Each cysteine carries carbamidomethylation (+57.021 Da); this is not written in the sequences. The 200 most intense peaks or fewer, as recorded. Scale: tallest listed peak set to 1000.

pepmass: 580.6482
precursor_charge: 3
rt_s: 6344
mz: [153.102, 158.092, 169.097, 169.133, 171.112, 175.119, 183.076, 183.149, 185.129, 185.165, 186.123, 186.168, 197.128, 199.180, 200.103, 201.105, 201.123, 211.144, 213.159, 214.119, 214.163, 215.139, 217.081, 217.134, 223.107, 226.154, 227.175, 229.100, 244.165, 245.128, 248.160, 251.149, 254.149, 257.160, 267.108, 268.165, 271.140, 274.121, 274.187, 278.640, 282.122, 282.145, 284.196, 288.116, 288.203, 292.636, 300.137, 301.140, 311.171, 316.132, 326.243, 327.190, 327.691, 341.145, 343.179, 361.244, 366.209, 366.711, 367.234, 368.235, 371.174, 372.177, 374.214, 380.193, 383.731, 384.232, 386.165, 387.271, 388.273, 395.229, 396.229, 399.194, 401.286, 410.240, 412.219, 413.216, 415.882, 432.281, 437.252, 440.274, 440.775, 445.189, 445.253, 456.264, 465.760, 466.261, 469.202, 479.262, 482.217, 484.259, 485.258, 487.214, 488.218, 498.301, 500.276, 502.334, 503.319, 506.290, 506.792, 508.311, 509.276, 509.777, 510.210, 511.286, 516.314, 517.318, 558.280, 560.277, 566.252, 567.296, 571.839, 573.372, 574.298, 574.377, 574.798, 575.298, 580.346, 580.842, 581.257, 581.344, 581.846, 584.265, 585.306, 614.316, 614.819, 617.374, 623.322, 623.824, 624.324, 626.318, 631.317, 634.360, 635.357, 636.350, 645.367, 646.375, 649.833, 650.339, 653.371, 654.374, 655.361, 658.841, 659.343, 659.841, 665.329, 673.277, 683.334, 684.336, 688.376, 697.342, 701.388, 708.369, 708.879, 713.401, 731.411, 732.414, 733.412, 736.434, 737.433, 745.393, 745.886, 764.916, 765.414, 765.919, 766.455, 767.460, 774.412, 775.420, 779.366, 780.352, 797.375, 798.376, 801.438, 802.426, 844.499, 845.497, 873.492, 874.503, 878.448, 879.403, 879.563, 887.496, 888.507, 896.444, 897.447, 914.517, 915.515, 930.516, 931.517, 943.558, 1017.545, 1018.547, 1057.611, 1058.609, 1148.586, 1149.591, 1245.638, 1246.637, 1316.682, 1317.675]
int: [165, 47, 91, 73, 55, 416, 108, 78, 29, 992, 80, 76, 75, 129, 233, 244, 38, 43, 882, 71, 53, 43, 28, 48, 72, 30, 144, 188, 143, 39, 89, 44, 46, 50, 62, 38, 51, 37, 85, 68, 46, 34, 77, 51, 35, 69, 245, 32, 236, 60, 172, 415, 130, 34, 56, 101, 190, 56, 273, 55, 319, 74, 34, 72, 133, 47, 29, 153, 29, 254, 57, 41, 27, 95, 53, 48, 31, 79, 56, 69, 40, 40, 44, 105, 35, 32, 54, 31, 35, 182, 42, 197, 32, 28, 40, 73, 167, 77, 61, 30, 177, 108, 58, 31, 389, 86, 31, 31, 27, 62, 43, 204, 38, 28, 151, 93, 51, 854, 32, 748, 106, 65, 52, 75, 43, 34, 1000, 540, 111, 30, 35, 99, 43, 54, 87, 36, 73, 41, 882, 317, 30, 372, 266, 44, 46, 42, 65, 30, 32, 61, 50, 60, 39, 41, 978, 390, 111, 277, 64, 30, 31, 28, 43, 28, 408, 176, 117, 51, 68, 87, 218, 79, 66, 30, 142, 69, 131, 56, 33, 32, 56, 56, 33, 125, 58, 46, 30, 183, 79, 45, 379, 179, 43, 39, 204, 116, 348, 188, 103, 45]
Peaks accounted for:
m/z 248.160: y2
m/z 361.244: y3
m/z 432.281: y4
m/z 503.319: y5
m/z 634.360: y6
m/z 731.411: y7
m/z 366.209: y7^2
m/z 844.499: y8
m/z 943.558: y9
m/z 1057.611: y10
m/z 200.103: b2
m/z 271.140: b3
m/z 386.165: b4
m/z 487.214: b5
m/z 584.265: b6
m/z 683.334: b7
m/z 797.375: b8
m/z 896.444: b9
m/z 713.401: y7-H2O
m/z 183.076: b2-NH3
m/z 469.202: b5-H2O
m/z 566.252: b6-H2O
m/z 665.329: b7-H2O
m/z 779.366: b8-H2O
m/z 780.352: b8-NH3
m/z 366.711: y7^2+i
m/z 488.218: b5+i
m/z 684.336: b7+i
m/z 732.414: y7+i
m/z 733.412: y7+2i
m/z 798.376: b8+i
m/z 845.497: y8+i
m/z 897.447: b9+i
m/z 1058.609: y10+i
Proposed peptide: AQADTPVNVLPMAALTK
Chance of being right: 0.99
Calculated monoisotopic mass: 1738.9288 Da
Precursor error: -3.4 ppm
Bonds covered: 14 of 16
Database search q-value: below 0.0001
Species: Ruegeria pomeroyi
Precursor neutral mass: 1738.923 Da
Likely also present: VLLVAPMSGHYATLLR, charge 3, m/z 581.00; its peaks: y1 175.119, b2 213.159, y2 288.203, b3 326.243, y3 401.286, y4 502.334, y5 573.372, y6 736.434, y7 873.492, y8 930.516, y9 1017.545, y10 1148.586, y11 1245.638, y12 1316.682

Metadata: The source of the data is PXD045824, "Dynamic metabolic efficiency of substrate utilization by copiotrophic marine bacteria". Organisms in this study: Alteromonas macleodii and Ruegeria pomeroyi DSS-3. Recorded for this sample: strain: DSS-3; material: cells; medium: acetate. Proteins were subjected to digestion with trypsin. These spectra were measured on Orbitrap Fusion.